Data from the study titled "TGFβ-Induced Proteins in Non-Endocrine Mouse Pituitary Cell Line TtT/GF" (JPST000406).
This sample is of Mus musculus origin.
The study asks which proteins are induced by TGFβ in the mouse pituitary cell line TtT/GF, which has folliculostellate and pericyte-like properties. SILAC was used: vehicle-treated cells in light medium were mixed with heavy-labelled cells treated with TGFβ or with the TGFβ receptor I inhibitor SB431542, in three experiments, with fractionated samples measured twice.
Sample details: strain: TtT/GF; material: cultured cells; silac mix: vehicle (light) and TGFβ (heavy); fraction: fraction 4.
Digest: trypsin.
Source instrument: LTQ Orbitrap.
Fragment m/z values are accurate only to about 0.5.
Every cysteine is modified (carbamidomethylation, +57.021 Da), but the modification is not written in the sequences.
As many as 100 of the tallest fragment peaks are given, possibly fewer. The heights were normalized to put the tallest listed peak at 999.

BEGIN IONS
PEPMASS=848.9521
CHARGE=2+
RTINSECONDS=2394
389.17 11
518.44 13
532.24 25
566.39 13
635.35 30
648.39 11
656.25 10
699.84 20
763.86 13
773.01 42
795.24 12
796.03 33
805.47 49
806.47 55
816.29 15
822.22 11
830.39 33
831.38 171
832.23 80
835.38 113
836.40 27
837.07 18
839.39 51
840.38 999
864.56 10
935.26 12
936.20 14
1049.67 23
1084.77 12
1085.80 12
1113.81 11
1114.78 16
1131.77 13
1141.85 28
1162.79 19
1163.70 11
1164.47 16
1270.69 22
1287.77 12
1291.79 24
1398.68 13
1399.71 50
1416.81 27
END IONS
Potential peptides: {"QR[+6.0201]DELGQGLQGVEQK[+6.0201]": "confident"}
Modifications: a heavy SILAC label on R2 and a heavy SILAC label on K15
Formula: C57[13C]12H117N23O26
Error: -2.7 ppm
Explained intensity: 56%
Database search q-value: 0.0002
Precursor neutral mass: 1695.890 Da
Stretches of unproven order: Q1-D3, E4-L5, G6-E13
Fragment annotation:
y10+	1049.67
y12+ +EL	1291.79
b13+	1416.81
b14++ +Q	773.01
b12-NH3+	1270.69
b13-NH3+	1399.71
a7+	805.47
p-H2O++	840.38